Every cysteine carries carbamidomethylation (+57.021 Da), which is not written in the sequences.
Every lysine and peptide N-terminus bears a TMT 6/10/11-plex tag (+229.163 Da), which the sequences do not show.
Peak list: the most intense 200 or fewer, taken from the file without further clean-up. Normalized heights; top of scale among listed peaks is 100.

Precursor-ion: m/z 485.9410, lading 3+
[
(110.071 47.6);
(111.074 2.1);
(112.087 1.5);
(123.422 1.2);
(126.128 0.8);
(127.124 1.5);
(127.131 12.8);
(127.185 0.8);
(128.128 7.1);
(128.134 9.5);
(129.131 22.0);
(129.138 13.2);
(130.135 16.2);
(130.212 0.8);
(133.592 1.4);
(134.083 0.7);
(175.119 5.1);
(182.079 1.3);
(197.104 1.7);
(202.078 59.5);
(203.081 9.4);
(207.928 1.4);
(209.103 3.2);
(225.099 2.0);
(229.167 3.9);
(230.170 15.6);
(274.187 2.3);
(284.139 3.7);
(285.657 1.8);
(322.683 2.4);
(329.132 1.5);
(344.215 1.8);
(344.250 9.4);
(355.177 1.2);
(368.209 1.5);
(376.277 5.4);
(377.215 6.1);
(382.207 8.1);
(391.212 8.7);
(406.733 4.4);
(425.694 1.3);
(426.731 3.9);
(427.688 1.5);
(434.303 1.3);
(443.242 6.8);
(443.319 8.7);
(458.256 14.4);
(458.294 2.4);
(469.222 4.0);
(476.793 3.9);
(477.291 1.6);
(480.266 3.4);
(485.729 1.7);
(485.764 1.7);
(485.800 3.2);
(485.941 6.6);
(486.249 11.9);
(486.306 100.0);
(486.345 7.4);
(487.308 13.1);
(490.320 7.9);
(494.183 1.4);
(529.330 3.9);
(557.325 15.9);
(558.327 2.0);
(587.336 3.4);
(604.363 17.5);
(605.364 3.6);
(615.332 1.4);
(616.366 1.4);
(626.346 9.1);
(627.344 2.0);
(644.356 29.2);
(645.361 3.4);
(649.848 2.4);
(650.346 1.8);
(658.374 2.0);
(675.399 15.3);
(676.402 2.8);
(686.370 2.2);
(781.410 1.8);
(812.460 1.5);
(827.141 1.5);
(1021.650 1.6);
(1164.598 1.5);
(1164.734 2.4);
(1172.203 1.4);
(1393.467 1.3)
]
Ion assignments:
  110.071 H immonium
  644.356 b4
  129.131 reporter ion
  604.363 y3
  130.135 reporter ion
  557.325 b3
  230.170 cleaved tag
  675.399 y4
  458.256 b2
  129.138 reporter ion
  127.131 reporter ion
  128.134 reporter ion
  626.346 b4-H2O
  391.212 b5++
  382.207 b5-H2O++
  490.320 y2
  128.128 reporter ion
  485.941 precursor+++
  376.277 y1
  406.733 y5++
  426.731 b6++
  529.330 a3
  605.364 y3 iso1
  587.336 y3-NH3
  645.361 b4 iso1
  480.266 precursor-NH3+++
  209.103 internal HA
  676.402 y4 iso1
  111.074 H immonium iso1
  627.344 b4-H2O iso1
  225.099 internal SH
  658.374 y4-NH3
  558.327 b3 iso1
  344.215 b1
  781.410 b5
  197.104 internal SH-CO
  812.460 y5
  127.124 reporter ion
  616.366 a4
  126.128 reporter ion
Interpretation: NNVSHANNK (0.99)
Chemical formula: C55[13C]8H104N18[15N]2O19; Calculated monoisotopic mass: 1454.7996 Da; Mass error: +1.1 ppm; Share of listed intensity explained: 52%; Bond coverage: 8 of 8; Protein match: Large ribosomal subunit protein bL28 (rpmB, A0A1Z3W4J5); Precursor neutral mass: 1454.801 Da

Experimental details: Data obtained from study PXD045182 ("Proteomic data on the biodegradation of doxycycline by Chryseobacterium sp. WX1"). The sample originates from Chryseobacterium sp. P567. Digested with trypsin. These are HCD spectra acquired on Orbitrap Exploris 480.